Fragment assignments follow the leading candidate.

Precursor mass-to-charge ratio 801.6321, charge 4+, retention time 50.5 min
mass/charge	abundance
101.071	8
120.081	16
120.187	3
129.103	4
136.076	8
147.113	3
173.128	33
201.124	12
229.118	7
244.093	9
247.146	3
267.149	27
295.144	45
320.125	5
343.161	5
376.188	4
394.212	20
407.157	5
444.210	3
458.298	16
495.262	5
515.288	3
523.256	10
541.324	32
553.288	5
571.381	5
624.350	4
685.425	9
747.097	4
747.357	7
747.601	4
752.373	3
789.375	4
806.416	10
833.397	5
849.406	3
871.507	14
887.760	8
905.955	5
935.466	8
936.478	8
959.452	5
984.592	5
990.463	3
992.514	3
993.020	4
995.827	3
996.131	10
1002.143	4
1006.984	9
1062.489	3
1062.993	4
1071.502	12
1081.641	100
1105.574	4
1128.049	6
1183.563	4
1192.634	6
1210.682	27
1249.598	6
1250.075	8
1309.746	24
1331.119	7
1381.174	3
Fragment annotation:
mz,ion
147.113,y1+
515.288,y4+
806.416,y7+
935.466,y8+
1105.574,y10+
553.288,y10++
849.406,y15++
905.955,y16++
1006.984,y18++
1071.502,y19++
1128.049,y20++
752.373,y20+++
1249.598,y22++
833.397,y22+++
1331.119,y23++
887.760,y23+++
201.124,b2+
444.210,b4+
129.103,y1-H2O+
789.375,y7-NH3+
1062.489,y19-H2O++
1062.993,y19-NH3++
1183.563,y21-NH3++
173.128,a2+
343.161,int(VQD)
407.157,int(YDQ)
101.071,Imm-Q
120.081,Imm-F
136.076,Imm-Y
936.478,y8+ M+1
Proposed peptide: TVQDVYDQIESDLKEGYDGLEGFSRPDK (confidence 0.99)
PTMs: none; Formula: C139H211N35O52; Theoretical neutral mass: 3202.4942 Da; Precursor mass error: +1.6 ppm; Backbone bonds with an ion: 14 of 27; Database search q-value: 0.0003; Protein: RagB/SusD domain-containing protein (Celly_0664, F0RB97); Residues: 204-231; Taxon: Cellulophaga lytica; Precursor neutral mass: 3202.499 Da; Residues the ladder does not order: T1-V2, Q3-D4, D7-Q8, S11-D12, K14-D18, G19-L20, G22-S24, R25-D27

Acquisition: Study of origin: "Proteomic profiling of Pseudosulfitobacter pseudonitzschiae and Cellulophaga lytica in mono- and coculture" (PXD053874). The study's record names Cellulophaga lytica and Pseudosulfitobacter pseudonitzschiae. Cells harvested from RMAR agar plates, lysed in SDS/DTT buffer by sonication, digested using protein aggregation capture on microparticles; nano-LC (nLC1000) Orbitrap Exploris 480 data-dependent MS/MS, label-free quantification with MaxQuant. Recorded for this sample: material: cells from agar colonies; medium: RMAR agar (1.2% agar). The protease used was trypsin. Fragmentation: HCD; instrument: Orbitrap Exploris 480.